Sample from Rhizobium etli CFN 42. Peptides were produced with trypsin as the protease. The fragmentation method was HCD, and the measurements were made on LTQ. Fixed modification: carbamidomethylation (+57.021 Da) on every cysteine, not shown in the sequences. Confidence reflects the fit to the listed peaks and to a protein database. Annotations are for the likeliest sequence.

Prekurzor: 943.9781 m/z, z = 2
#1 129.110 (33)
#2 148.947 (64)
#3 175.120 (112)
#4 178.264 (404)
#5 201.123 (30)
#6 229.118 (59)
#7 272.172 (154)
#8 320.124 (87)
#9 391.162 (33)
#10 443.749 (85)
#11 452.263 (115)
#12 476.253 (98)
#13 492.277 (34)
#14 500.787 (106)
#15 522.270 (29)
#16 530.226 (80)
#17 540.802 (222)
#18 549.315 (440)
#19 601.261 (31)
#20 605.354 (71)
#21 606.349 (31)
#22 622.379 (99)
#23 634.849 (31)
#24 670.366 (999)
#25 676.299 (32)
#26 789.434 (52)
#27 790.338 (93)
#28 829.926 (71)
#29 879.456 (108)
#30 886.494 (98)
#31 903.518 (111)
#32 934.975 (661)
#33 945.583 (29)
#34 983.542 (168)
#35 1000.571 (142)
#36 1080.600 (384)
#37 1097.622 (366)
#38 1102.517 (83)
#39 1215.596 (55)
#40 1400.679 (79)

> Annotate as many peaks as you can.
175.120 → y1 +R
272.172 → y2 +P
622.379 → y5 +PPR
903.518 → y8 +PPS
1000.571 → y9 +P
500.787 → y9++
1097.622 → y10 +P
549.315 → y10++
634.849 → y12++ +GN
670.366 → y13++ +A
829.926 → y16++ +FGD
879.456 → y17++ +V
229.118 → b2 +EV
676.299 → b7
790.338 → b8 +N
605.354 → y5-NH3
789.434 → y7-NH3
886.494 → y8-NH3
983.542 → y9-NH3
492.277 → y9-NH3++
1080.600 → y10-NH3
540.802 → y10-NH3++
530.226 → b5-H2O
601.261 → b6-H2O
201.123 → a2
934.975 → parent-H2O++
320.124 → int FGD
391.162 → int FGDA
476.253 → int PPPPS

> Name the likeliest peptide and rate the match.
EVFGDAGNPPPPSPPRPR [firm, 99%]

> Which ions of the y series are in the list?
y1, y2, y5, y8, y9, y10, y12, y13, y16 and y17.

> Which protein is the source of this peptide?
Membrane protease subunit protein (RHE_CH03557, Q2K4C3), residues 302 to 319.